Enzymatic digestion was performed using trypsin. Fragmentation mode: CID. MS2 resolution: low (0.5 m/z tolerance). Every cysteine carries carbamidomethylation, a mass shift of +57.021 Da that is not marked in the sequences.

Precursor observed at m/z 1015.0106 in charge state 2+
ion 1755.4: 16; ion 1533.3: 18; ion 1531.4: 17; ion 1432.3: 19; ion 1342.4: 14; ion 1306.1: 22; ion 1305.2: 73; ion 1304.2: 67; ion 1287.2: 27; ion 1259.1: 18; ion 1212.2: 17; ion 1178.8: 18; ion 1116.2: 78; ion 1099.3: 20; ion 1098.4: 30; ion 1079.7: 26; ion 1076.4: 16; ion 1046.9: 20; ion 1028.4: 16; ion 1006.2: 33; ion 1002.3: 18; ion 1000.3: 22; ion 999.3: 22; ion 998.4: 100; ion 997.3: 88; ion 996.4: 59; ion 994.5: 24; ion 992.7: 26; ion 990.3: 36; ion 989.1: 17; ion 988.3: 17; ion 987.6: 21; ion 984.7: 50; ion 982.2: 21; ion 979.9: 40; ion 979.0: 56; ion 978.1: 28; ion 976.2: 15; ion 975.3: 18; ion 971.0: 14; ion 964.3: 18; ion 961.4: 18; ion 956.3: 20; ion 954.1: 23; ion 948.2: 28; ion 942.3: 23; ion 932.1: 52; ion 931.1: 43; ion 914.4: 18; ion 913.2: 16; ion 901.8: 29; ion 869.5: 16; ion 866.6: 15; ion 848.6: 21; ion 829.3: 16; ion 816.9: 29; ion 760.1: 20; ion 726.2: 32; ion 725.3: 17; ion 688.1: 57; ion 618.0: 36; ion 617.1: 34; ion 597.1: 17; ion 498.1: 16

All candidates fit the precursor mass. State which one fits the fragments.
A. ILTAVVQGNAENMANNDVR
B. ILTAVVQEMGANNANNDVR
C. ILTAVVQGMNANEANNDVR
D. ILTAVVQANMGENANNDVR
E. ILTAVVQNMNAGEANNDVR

ILTAVVQGMNANEANNDVR (C).

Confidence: 0.99
Peak assignments: y5 617.1; y6 688.1; y8 931.1; y9 1002.3; y10 1116.2; y12 1304.2; y13 1432.3; y14 1531.4; y17²⁺ 901.8; b5 498.1; b6 597.1; b9 913.2; b11 1098.4; b12 1212.2; precursor-H2O²⁺ 1006.2; b11 M+1 1099.3